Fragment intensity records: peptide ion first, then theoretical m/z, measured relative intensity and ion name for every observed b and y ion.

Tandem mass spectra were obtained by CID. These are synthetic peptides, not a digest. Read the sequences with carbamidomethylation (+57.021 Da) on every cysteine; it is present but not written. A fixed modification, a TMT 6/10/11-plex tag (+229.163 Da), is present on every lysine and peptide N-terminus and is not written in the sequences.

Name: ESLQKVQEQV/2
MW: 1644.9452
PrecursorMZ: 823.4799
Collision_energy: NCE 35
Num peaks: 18
359.213 80 b1
446.245 60 b2
503.246 10 y4
522.826 280 b5++
559.329 80 b3
572.361 220 b6++
636.390 669 b7++
687.387 230 b4
700.911 819 b8++
764.940 999 b9++
959.572 90 y6
1044.645 90 b5
1087.631 70 y7
1143.714 120 b6
1200.715 30 y8
1271.772 40 b7
1287.747 90 y9
1400.815 30 b8

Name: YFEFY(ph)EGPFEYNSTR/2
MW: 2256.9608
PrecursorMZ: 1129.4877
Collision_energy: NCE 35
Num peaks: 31
363.199 20 y3
393.234 190 b1
458.712 40 y7++
477.242 100 y4
507.238 40 y8++
540.302 230 b2
600.270 10 y10++
640.305 350 y5
669.345 480 b3
769.348 230 y6
795.319 40 y12++
816.413 330 b4
859.840 180 y13++
916.416 70 y7
933.375 110 y14++
1013.469 420 y8
1059.443 500 b5
1070.490 999 y9
1188.485 749 b6
1199.533 230 y10
1245.507 350 b7
1342.559 50 b8
1442.562 230 y11
1489.628 140 b9
1589.631 300 y12
1618.670 360 b10
1718.673 20 y13
1781.734 100 b11
1865.742 190 y14
1895.777 70 b12
1982.809 20 b13

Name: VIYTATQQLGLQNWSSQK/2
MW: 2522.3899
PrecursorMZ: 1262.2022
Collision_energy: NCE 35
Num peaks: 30
376.276 60 y1
442.323 180 b2
504.334 60 y2
591.366 130 y3
605.386 250 b3
678.398 290 y4
706.434 280 b4
759.417 110 y11++
777.471 280 b5
864.478 230 y5
878.518 240 b6
978.521 460 y6
1006.577 310 b7
1106.579 430 y7
1134.636 629 b8
1219.663 190 y8
1247.720 70 b9
1276.685 999 y9
1304.741 260 b10
1389.769 559 y10
1417.825 250 b11
1517.827 340 y11
1545.884 190 b12
1645.886 150 y12
1659.927 90 b13
1746.934 250 y13
1817.971 180 y14
1846.006 80 b14
1919.018 160 y15
1933.038 40 b15

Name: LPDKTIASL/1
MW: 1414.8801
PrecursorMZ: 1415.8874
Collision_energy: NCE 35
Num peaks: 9
555.334 160 b3
861.561 400 y6
912.592 120 b4
976.588 10 y7
1013.640 210 b5
1073.640 999 y8
1126.724 360 b6
1197.761 460 b7
1284.793 250 b8

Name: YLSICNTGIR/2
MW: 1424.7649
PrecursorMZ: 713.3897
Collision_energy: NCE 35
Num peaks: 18
288.203 20 y2
345.224 80 y3
393.234 899 b1
417.219 10 y7++
446.272 90 y4
506.318 619 b2
560.315 280 y5
593.350 480 b3
706.434 240 b4
720.346 230 y6
833.430 250 y7
866.464 260 b5
920.462 879 y8
980.507 240 b6
1033.546 999 y9
1081.555 210 b7
1138.576 370 b8
1251.661 420 b9